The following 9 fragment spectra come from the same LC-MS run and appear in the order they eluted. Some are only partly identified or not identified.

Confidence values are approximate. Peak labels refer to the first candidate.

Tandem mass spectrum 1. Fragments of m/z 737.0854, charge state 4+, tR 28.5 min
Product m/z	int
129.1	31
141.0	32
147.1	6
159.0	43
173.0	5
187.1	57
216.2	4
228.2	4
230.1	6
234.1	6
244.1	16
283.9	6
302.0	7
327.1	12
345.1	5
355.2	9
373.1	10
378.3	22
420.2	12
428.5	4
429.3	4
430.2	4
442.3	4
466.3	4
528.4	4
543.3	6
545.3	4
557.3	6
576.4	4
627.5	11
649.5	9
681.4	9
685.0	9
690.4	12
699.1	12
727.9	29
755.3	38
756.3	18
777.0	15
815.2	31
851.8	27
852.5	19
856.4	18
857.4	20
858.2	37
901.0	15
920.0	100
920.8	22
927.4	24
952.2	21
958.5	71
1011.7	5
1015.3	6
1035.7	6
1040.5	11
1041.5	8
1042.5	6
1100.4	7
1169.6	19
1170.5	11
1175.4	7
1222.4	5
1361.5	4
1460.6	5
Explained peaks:
147.1	y1
234.1	y2
420.2	y3
557.3	y4
755.3	y6
378.3	y6(2+)
856.4	y7
927.4	y8
1040.5	y9
1169.6	y10
649.5	y11(2+)
699.1	y12(2+)
528.4	y14(3+)
777.0	y20(3+)
858.2	y22(3+)
901.0	y23(3+)
920.0	y24(3+)
958.5	y25(3+)
187.1	b2
244.1	b3
373.1	b4
1361.5	b12
681.4	b12(2+)
129.1	y1-H2O
355.2	b4-H2O
345.1	a4
952.2	b17(2+) or y25-H2O(3+)
159.0	imm(W)
756.3	y6 isotope
1041.5	y9 isotope
1170.5	y10 isotope
Ranked matches:
- ADGEQDEEEKDDGEVKEIATPTHWSK as its M+2 isotope	high
Mods: none
Order not shown by the fragments: Q5-D6, E7-D12, G13-E14, P21-T22

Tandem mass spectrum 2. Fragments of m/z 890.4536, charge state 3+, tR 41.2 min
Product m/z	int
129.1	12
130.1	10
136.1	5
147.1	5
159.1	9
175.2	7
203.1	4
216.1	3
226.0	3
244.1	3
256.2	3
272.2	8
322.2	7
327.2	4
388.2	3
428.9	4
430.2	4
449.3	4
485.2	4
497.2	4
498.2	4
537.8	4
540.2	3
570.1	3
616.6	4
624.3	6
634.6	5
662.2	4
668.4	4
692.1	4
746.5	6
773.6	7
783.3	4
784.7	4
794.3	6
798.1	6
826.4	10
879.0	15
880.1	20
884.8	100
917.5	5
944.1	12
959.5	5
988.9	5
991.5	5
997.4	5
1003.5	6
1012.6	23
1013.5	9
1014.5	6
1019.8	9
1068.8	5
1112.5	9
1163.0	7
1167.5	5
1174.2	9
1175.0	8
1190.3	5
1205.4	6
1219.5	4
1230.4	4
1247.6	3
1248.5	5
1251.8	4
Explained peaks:
175.2	y1
430.2	y4
624.3	y6
634.6	y12(2+)
798.1	y15(2+)
1068.8	y19(2+)
1112.5	y20(2+)
216.1	b2
783.3	b7
537.8	b9(2+)
1247.6	b23(2+)
327.2	b3-H2O
136.1	imm(Y)
Ranked matches:
- QSETSIHQYLVDESAISRPPPSAR as its M+1 isotope	medium
- QSETSIHQ[Deamidated]YLVDESAISRPPPSAR	very low

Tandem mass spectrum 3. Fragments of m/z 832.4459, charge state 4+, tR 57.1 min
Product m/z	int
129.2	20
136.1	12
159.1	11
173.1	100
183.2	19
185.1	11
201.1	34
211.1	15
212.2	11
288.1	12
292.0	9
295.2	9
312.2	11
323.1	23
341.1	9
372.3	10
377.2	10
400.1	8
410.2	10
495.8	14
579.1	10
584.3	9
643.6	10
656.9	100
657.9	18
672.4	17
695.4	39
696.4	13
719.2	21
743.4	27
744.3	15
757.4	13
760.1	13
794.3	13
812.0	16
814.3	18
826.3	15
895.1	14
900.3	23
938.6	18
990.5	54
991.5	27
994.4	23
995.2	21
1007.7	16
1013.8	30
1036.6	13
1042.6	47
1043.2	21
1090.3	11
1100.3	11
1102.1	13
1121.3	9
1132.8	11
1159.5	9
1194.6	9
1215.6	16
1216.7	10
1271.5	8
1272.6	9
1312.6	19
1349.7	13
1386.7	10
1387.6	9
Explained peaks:
695.4	y6
794.3	y7
990.5	y9
495.8	y9(2+)
1215.6	y11
1312.6	y12
656.9	y12(2+)
757.4	y15(2+)
1271.5	y24(2+)
1349.7	y26(2+)
900.3	y26(3+)
1013.8	y30(3+)
1042.6	y31(3+)
201.1	b2
288.1	b3
1159.5	b24-H2O(2+)
173.1	a2
696.4	y6 isotope
991.5	y9 isotope
1216.7	y11 isotope
Ranked matches:
- SISGPSVGVMEMRSPLLAGGSPPQPVVPAHKDK as its M+1 isotope	fairly high
Mods: none
Order not shown by the fragments: S1-I2, G4-V7, G8-V9, M10-A18, G19-S21, P23-Q24, P25-V26, P28-K33

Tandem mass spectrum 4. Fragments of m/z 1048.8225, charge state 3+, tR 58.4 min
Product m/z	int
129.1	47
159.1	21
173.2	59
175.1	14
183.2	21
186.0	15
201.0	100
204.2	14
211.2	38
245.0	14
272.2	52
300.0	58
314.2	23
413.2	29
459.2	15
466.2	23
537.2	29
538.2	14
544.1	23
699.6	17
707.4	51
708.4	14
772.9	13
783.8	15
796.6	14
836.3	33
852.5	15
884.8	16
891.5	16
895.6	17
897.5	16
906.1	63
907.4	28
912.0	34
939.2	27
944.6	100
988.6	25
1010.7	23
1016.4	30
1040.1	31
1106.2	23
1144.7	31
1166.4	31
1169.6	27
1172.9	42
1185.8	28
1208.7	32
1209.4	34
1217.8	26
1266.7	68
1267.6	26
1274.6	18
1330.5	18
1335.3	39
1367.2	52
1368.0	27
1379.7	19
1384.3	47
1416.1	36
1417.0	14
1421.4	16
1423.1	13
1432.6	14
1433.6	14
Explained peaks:
175.1	y1
272.2	y2
466.2	y4
537.2	y5
707.4	y7
836.3	y8
907.4	y9
988.6	y18(2+)
1144.7	y21(2+)
1266.7	y23(2+)
1416.1	y26(2+)
944.6	y26(3+)
201.0	b2
314.2	b3
1169.6	b11
1379.7	b13-NH3
1106.2	b21-H3PO4(2+)
912.0	y25(3+) or y26-H3PO4(3+)
1217.8	y23-H3PO4(2+) or y22(2+)
1367.2	y26-H3PO4(2+) or y25(2+)
1016.4	p-H3PO4(3+)
708.4	y7 isotope
Ranked matches:
- SLLPSDPM[Oxidation]PSKNISLSS[Phospho]EEEAEGLAGHPR	very low
- SLLPSDPM[Oxidation]PSKNISLS[Phospho]SEEEAEGLAGHPR	very low
- SLLPSDPM[Oxidation]PSKNIS[Phospho]LSSEEEAEGLAGHPR	very low
- SLLPSDPM[Oxidation]PS[Phospho]KNISLSSEEEAEGLAGHPR	very low

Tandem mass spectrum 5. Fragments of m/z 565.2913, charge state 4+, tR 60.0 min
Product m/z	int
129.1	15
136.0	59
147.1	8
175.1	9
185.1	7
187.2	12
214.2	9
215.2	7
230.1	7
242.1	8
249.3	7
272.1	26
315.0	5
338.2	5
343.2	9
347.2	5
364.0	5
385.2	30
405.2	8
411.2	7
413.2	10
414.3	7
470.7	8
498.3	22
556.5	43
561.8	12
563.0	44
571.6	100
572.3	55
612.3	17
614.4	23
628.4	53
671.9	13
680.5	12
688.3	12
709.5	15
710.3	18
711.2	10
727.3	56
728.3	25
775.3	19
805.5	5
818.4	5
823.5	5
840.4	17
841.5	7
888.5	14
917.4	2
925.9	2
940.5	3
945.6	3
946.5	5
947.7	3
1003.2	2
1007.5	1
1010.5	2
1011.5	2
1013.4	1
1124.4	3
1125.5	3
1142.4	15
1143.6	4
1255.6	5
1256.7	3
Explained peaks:
175.1	y1
272.1	y2
385.2	y3
498.3	y4
612.3	y5
727.3	y6
840.4	y7
187.2	b3(2+)
940.5	b8
470.7	b8(2+)
343.2	b9(3+)
1142.4	b10
571.6	b10(2+)
1255.6	b11
628.4	b11(2+)
823.5	y7-NH3
1124.4	b10-H2O
1125.5	b10-NH3
563.0	b10-H2O(2+)
136.0	imm(Y)
728.3	y6 isotope
841.5	y7 isotope
1143.6	b10 isotope
1256.7	b11 isotope
Ranked matches:
- ESRDHTTLSDIYLN[Deamidated]NIIPR	fairly high
- ESRDHTTLSDIYLNN[Deamidated]IIPR	very low
Mods: deamidation on N14
Order not shown by the fragments: E1-R3, D4-L8

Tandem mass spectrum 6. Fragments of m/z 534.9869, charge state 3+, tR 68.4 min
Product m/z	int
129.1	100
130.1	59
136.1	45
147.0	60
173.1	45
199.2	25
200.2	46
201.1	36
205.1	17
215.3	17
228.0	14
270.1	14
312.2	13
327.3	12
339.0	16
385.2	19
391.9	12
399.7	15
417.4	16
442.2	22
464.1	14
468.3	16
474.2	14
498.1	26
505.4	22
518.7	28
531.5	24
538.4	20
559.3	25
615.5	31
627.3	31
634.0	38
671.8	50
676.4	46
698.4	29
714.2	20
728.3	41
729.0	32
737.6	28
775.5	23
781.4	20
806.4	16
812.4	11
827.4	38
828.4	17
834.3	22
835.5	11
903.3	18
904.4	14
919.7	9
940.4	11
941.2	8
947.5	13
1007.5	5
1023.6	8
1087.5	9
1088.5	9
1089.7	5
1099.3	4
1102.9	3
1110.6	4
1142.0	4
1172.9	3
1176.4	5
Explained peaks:
147.0	y1
676.4	y5
775.5	y6
270.1	b2
385.2	b3
627.3	b5
698.4	b6
827.4	b7
464.1	b8(2+)
615.5	b10(2+)
671.8	b11(2+)
728.3	b12(2+)
129.1	y1-H2O
1087.5	y9-NH3
828.4	b7 isotope
Ranked matches:
- IRDLEAEVFRLLK as its M+1 isotope	high
Mods: none
Order not shown by the fragments: I1-R2, L4-E5, F9-R10

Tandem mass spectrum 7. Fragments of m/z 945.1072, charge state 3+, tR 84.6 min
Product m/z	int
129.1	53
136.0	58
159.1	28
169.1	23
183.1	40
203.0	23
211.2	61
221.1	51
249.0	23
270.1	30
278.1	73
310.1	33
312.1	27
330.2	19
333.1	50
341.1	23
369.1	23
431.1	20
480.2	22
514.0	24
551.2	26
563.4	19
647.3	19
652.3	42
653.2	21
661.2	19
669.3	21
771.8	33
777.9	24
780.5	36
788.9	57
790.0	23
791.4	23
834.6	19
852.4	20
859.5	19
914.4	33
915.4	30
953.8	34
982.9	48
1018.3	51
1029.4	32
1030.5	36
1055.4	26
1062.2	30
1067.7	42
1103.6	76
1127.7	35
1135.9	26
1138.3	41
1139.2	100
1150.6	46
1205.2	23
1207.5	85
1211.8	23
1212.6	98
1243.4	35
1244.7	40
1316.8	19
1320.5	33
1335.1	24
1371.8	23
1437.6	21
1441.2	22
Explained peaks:
652.3	y6
914.4	y8
1029.4	y9
1243.4	y11
1371.8	y12
953.8	y17(2+)
1018.3	y18(2+)
1067.7	y19(2+)
1138.3	y21(2+)
1211.8	y22(2+)
852.4	y23(3+)
1335.1	y25(2+)
221.1	b2
278.1	b3
1207.5	b22(2+)
203.0	b2-H2O
136.0	imm(Y)
653.2	y6 isotope
Ranked matches:
- YGGMFAAVEGAYENKTIDFDAYSVGR as its M+2 isotope	medium
- YGGMFAAVEGAYEN[Deamidated]KTIDFDAYSVGR as its M+1 isotope	very low

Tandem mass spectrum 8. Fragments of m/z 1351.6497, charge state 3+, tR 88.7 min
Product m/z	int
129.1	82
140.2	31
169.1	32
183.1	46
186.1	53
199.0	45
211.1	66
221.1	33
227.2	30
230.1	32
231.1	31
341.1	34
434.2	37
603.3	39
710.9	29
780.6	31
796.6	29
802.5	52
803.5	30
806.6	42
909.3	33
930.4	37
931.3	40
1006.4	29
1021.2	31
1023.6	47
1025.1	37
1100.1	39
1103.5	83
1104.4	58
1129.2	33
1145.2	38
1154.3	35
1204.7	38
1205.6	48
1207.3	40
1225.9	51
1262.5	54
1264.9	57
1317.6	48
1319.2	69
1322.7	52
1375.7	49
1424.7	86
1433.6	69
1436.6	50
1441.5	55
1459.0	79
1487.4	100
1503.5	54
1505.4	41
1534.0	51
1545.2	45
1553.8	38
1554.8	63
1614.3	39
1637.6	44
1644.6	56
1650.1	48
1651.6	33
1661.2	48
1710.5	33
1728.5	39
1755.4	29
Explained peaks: none made
Ranked matches: none found

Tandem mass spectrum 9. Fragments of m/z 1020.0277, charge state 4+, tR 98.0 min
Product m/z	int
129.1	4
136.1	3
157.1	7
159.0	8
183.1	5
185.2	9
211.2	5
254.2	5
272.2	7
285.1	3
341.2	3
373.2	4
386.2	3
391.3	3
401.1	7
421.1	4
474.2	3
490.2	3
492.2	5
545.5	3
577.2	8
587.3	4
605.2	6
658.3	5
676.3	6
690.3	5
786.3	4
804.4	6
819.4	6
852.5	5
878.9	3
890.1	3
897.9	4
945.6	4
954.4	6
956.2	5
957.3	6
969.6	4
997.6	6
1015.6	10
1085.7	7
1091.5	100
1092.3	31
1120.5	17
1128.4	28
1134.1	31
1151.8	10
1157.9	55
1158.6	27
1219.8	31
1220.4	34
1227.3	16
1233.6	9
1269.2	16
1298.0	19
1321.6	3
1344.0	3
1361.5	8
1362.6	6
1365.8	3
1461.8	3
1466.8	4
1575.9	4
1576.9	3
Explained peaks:
490.2	y4
577.2	y5
690.3	y6
819.4	y7
1120.5	y10
1233.6	y11
1575.9	y14
852.5	y15(2+)
945.6	y16(2+)
1151.8	y20(2+)
1091.5	y29(3+)
1134.1	y30(3+)
1157.9	y31(3+)
1219.8	y32(3+)
1298.0	y34(3+)
185.2	b2
272.2	b3
605.2	b5
676.3	b6
804.4	b7
254.2	b3-H2O
401.1	b4-H2O
587.3	b5-H2O
658.3	b6-H2O
786.3	b7-H2O
159.0	imm(W)
1576.9	y14 isotope
Ranked matches:
- LASFWAQPQDASSREVSPEVWKDVQLSTIELSITTR as its M+2 isotope	high
Mods: none
Order not shown by the fragments: L1-A2, P8-V16, S17-V20, D23-Q25, S27-I29, I33-R36

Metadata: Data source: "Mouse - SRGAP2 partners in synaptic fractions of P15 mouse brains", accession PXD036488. The sample was taken from Mus musculus. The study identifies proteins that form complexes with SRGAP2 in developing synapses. Sample details: strain: Swiss; material: brain synaptic membrane fraction; time: postnatal day 15; extract: co-immunoprecipitation, on-bead tryptic digest. Proteins were proteolysed with trypsin. Note that the data were acquired on Orbitrap Fusion with HCD fragmentation. Fragment m/z values are accurate only to about 0.5.